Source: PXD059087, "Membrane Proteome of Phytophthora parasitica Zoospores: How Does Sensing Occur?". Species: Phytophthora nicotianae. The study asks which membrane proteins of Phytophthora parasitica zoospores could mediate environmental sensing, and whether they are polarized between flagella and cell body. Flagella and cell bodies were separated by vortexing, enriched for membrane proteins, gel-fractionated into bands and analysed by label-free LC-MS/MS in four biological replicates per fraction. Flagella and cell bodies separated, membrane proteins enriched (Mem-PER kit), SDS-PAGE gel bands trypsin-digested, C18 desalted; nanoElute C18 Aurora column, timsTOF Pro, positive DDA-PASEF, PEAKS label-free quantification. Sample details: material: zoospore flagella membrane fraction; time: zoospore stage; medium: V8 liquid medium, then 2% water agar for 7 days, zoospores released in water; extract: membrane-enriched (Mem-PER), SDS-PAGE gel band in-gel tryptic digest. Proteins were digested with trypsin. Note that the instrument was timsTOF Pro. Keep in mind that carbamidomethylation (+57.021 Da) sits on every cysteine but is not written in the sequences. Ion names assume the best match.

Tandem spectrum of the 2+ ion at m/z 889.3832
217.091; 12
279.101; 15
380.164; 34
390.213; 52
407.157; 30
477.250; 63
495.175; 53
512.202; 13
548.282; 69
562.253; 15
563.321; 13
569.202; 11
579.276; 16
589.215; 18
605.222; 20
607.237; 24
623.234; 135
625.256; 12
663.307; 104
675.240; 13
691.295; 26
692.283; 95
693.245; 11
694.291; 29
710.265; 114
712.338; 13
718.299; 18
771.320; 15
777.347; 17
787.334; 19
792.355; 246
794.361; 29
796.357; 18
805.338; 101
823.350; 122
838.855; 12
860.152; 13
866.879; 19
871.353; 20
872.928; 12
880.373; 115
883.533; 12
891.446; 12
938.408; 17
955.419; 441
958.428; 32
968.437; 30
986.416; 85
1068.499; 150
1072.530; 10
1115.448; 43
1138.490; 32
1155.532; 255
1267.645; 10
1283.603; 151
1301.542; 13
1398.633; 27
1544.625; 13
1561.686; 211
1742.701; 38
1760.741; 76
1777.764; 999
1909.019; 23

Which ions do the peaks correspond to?
279.10 (internal YD), 390.21 (y3), 407.16 (internal YDQ), 477.25 (y4), 495.18 (b4), 548.28 (y5), 605.22 (b5-H2O), 623.23 (b5), 663.31 (y6), 691.30 (y12-NH3^2), 693.25 (b6-NH3), 710.27 (b6), 792.36 (y7), 805.34 (b7-H2O), 823.35 (b7), 880.37 (precursor-H2O^2), 955.42 (y8), 986.42 (b8), 1068.50 (y9), 1115.45 (b9), 1138.49 (y10-NH3), 1155.53 (y10), 1283.60 (y11), 1301.54 (b11), 1398.63 (y12), 1561.69 (y13), 1777.76 (precursor)

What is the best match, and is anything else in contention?
SEYDQSLYEDASTNR, 99%

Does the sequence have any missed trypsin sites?
None.

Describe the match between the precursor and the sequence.
Using the theoretical m/z of 889.3792, one obtains an error of +4.5 ppm.

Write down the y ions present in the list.
y3, y4, y5, y6, y7, y8, y9, y10, y11, y12 and y13.